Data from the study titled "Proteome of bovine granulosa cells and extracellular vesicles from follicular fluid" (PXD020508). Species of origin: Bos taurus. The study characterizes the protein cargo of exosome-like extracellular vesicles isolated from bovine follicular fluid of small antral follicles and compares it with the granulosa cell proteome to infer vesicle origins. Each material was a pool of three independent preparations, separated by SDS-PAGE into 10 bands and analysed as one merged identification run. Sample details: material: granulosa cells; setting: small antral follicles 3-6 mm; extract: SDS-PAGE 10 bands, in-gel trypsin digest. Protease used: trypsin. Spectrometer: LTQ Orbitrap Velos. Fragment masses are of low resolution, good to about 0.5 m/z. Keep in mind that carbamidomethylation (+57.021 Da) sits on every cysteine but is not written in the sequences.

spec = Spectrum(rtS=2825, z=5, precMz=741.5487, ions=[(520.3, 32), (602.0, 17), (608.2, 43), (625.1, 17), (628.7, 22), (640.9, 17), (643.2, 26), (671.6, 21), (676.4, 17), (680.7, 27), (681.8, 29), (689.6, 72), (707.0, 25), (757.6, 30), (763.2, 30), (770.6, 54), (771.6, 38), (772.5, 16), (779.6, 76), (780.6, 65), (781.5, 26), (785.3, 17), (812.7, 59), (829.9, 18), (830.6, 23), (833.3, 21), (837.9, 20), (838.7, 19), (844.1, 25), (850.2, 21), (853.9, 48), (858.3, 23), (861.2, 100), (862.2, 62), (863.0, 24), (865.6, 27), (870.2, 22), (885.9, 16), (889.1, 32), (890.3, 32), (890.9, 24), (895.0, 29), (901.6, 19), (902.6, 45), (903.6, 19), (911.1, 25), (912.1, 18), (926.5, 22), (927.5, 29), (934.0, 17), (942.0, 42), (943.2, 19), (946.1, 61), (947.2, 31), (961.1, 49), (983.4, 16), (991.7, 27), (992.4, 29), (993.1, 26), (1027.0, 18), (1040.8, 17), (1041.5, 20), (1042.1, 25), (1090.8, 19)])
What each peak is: 676.4: y5 | 927.5: y7 | 942.0: y15 2+ | 992.4: y16 2+ | 779.6: b13 2+ | 861.2: b14 2+ | 608.2: b15 3+ | 991.7: b16 2+ | 1090.8: b18 2+ | 889.1: b22 3+
Putative IDs: {"LRVDRNSWQEGDTYTCVVM(+15.99)HEALHNHYTQK": 0.90}
Monoisotopic mass: 3702.7056 Da
Intensity explained: 21%
Bonds covered: 8 of 29
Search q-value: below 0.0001
Precursor neutral mass: 3702.707 Da
Stretches of unproven order: L1-T13, M19-A22, H24-N25, H26-K30